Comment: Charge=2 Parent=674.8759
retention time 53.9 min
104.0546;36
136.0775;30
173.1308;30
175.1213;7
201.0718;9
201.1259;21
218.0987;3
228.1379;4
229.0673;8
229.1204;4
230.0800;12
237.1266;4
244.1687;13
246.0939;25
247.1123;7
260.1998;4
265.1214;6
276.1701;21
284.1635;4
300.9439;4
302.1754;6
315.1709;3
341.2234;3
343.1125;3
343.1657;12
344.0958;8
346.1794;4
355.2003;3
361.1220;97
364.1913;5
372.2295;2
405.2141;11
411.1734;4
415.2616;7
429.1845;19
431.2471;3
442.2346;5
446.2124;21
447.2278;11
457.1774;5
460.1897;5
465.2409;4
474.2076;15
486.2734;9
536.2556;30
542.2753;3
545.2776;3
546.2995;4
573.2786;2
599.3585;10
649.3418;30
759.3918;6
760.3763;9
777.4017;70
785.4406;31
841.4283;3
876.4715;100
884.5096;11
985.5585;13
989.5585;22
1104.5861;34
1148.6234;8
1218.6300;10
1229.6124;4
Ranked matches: {"SLYTVWLNQPK": "99%"}
Intensity explained: 23%; Cleavages seen: 8 of 10; Observed mass: 1347.737 Da
Peak identities:
136.0775  Imm-Y
173.1308  a2
201.1259  b2
244.1687  y2
346.1794  b3-H2O
355.2003  y3-NH3
364.1913  b3
372.2295  y3
447.2278  b4-H2O
465.2409  b4
486.2734  y4
542.2753  WLNQ internal
546.2995  b5-H2O
599.3585  y5
785.4406  y6
884.5096  y7
985.5585  y8
1148.6234  y9

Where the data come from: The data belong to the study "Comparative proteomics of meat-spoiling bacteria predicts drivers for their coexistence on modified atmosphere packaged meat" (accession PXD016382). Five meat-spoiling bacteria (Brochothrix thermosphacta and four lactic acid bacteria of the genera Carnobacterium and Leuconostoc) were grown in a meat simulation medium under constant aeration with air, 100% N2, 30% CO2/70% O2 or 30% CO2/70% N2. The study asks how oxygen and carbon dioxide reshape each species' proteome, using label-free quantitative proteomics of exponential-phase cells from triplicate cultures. The sample: material: bacterial cells; medium: meat simulation medium; time: exponential growth phase. Proteins were digested with trypsin. The fragmentation method was HCD, and the measurements were made on Q Exactive HF-X.